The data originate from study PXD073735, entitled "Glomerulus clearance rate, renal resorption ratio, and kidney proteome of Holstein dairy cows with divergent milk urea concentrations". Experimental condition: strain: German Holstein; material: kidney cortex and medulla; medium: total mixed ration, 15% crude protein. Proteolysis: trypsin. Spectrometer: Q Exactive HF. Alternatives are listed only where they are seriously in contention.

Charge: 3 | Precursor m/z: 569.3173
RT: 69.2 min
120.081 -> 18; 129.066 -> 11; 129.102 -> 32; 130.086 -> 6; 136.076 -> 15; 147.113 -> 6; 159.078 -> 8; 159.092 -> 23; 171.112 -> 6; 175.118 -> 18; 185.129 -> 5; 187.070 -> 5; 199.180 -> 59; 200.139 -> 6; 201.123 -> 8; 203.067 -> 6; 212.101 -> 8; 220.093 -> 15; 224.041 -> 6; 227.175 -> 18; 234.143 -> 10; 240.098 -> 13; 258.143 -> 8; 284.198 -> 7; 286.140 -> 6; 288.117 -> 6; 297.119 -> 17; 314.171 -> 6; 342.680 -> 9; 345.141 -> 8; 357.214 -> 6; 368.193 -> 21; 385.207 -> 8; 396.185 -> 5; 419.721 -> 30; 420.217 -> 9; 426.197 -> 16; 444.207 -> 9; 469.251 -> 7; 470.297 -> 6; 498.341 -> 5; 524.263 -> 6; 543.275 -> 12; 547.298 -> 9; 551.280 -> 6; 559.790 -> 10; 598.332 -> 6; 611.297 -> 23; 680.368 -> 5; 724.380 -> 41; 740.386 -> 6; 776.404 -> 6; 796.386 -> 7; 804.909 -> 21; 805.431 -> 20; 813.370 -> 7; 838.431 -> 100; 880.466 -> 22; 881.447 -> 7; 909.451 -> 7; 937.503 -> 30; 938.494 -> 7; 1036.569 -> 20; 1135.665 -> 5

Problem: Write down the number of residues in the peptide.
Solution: It has 17 residues.

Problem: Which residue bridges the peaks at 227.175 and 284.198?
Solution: The gap is 57.023, which matches glycine (G), residue mass 57.021.

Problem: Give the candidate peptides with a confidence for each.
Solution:
1. ILGTADVVVPGHGAPFR [very high]

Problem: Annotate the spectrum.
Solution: 120.081 [imm F]; 175.118 [y(1)]; 199.180 [a(2)]; 227.175 [b(2)]; 284.198 [b(3)]; 286.140 [int(ADV)]; 288.117 [int(TAD)]; 314.171 [int(DVV)]; 342.680 [y(6)++]; 345.141 [int(GTAD)]; 385.207 [int(ADVV)]; 419.721 [y(8)++]; 469.251 [y(9)++]; 547.298 [y(5)]; 740.386 [y(15)++]; 838.431 [y(8)]; 937.503 [y(9)]; 1036.569 [y(10)]

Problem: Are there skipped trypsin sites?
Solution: None were missed.

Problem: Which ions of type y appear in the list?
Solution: y1, y5, y6, y8, y9, y10 and y15.

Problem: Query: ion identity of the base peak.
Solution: Peak m/z 838.431 -> y(8): the last 8 residues (PGHGAPFR), charge 1+.